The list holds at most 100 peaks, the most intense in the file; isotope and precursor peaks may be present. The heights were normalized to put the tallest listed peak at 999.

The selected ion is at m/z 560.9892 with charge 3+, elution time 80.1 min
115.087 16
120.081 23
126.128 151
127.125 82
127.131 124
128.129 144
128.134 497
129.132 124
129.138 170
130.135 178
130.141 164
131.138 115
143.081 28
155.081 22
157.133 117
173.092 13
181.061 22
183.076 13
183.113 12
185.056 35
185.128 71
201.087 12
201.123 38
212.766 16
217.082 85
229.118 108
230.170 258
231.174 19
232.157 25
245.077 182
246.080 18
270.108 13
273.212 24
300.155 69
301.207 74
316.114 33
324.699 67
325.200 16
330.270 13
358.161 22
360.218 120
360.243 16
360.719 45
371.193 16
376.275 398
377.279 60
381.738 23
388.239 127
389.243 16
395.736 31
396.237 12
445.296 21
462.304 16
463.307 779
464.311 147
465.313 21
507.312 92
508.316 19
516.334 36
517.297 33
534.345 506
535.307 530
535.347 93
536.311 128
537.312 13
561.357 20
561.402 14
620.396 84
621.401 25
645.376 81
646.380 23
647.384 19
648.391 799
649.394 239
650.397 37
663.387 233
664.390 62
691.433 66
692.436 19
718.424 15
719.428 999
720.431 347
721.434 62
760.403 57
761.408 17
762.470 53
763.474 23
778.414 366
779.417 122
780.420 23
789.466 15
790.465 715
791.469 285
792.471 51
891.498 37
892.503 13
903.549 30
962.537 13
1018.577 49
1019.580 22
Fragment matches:
m/z 376.275: y(1) +K(+229.16)
m/z 463.307: y(2) +S
m/z 232.157: y(2)++
m/z 534.345: y(3) +A
m/z 663.387: y(4) +E
m/z 778.414: y(5) +D
m/z 891.498: y(6) +I
m/z 962.537: y(7) +A
m/z 301.207: b(1) +(+229.16)-A
m/z 388.239: b(2) +S
m/z 535.307: b(3) +F
m/z 648.391: b(4) +L
m/z 719.428: b(5) +A
m/z 790.465: b(6) +A
m/z 903.549: b(7) +I
m/z 1018.577: b(8) +D
m/z 445.296: y(2)-H2O
m/z 516.334: y(3)-H2O
m/z 645.376: y(4)-H2O
m/z 760.403: y(5)-H2O
m/z 273.212: a(1)
m/z 360.243: a(2)
m/z 507.312: a(3)
m/z 620.396: a(4)
m/z 691.433: a(5)
m/z 762.470: a(6)
m/z 115.087: int AA-CO
m/z 143.081: int AA
m/z 157.133: int LA-CO
m/z 173.092: int EA-CO
m/z 183.076: int EA-H2O
m/z 185.128: int LA
m/z 201.087: int EA
m/z 201.123: int ID-CO
m/z 217.082: int DE-CO
m/z 229.118: int ID
m/z 245.077: int DE
m/z 300.155: int AID
m/z 316.114: int DEA
m/z 358.161: int IDE
m/z 371.193: int AAID
m/z 120.081: imm F
m/z 230.170: cleaved tag
m/z 126.128: reporter ion
m/z 127.125: reporter ion
m/z 127.131: reporter ion
m/z 128.129: reporter ion
m/z 128.134: reporter ion
m/z 129.132: reporter ion
m/z 129.138: reporter ion
m/z 130.135: reporter ion
m/z 130.141: reporter ion
m/z 131.138: reporter ion
m/z 231.174: cleaved tag isotope
m/z 246.080: int DE isotope
m/z 377.279: y(1) isotope
m/z 389.243: b(2) isotope
m/z 464.311: y(2) isotope
m/z 465.313: y(2) 2nd isotope
m/z 508.316: a(3) isotope
m/z 535.347: y(3) isotope
m/z 536.311: b(3) isotope
m/z 537.312: b(3) 2nd isotope
m/z 621.401: a(4) isotope
m/z 646.380: y(4)-H2O isotope
m/z 647.384: y(4)-H2O 2nd isotope
m/z 649.394: b(4) isotope
m/z 650.397: b(4) 2nd isotope
m/z 664.390: y(4) isotope
m/z 692.436: a(5) isotope
m/z 720.431: b(5) isotope
m/z 721.434: b(5) 2nd isotope
m/z 761.408: y(5)-H2O isotope
m/z 763.474: a(6) isotope
m/z 779.417: y(5) isotope
m/z 780.420: y(5) 2nd isotope
m/z 791.469: b(6) isotope
m/z 792.471: b(6) 2nd isotope
m/z 892.503: y(6) isotope
m/z 1019.580: b(8) isotope
Assignment: (+229.16)-ASFLAAIDEASK(+229.16)
Reliability: firm
Modifications: a TMT 6/10/11-plex tag on the N-terminus and a TMT 6/10/11-plex tag on K12
Calculated mass: 1679.9500 Da
Backbone bonds with an ion: 11 of 11
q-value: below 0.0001
Protein match: Apolipoprotein A-I (APOA1, A0A9L0RR06)
Location: 235-246
Organism: Equus caballus
Measured neutral mass: 1679.946 Da
Order not shown by the fragments: none

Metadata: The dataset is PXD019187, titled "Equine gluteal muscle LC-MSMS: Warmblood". Source organism: Equus caballus. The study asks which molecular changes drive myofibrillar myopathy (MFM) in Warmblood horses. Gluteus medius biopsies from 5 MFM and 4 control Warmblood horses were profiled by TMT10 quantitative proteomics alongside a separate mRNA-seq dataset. Recorded for this sample: strain: Warmblood; material: gluteus medius muscle; mixed groups: myofibrillar myopathy and control horses in one TMT10 set; extract: RIPA buffer protein extract, tryptic peptides. Digested with trypsin. Instrument: Q Exactive HF.